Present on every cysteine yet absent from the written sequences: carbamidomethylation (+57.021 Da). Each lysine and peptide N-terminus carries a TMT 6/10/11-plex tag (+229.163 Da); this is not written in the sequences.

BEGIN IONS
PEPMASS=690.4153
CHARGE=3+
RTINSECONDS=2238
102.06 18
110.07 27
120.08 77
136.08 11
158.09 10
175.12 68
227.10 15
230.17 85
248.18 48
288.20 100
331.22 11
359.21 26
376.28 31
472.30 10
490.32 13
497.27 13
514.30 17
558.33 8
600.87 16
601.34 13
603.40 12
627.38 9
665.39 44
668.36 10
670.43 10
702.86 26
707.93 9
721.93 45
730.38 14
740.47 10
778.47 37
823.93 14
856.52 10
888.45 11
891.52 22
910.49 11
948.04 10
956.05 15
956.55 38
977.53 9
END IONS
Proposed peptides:
* EIEELKELLPEIR, 0.99
Mods: only the fixed ones; Error: +2.7 ppm; Share of listed intensity explained: 60%; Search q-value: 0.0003; From protein: Nuclear autoantigenic sperm protein (NASP, P49321); Position in protein: 638-650; Organism: Homo sapiens; Precursor neutral mass: 2068.224 Da; Order not shown by the fragments: L5-K6, P10-E11
Peak assignments:
| m/z | ion |
|---|---|
| 175.12 | y1 |
| 288.20 | y2 |
| 514.30 | y4 |
| 627.38 | y5 |
| 740.47 | y6 |
| 670.43 | y9^2 |
| 359.21 | b1 |
| 472.30 | b2 |
| 601.34 | b3 |
| 730.38 | b4 |
| 600.87 | b6^2 |
| 665.39 | b7^2 |
| 721.93 | b8^2 |
| 778.47 | b9^2 |
| 891.52 | b11^2 |
| 158.09 | y1-NH3 |
| 497.27 | y4-NH3 |
| 331.22 | a1 |
| 227.10 | internal PE |
| 102.06 | immonium E |
| 230.17 | tag ion |

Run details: Sample from Homo sapiens. The protease here was trypsin. Fragmentation: HCD.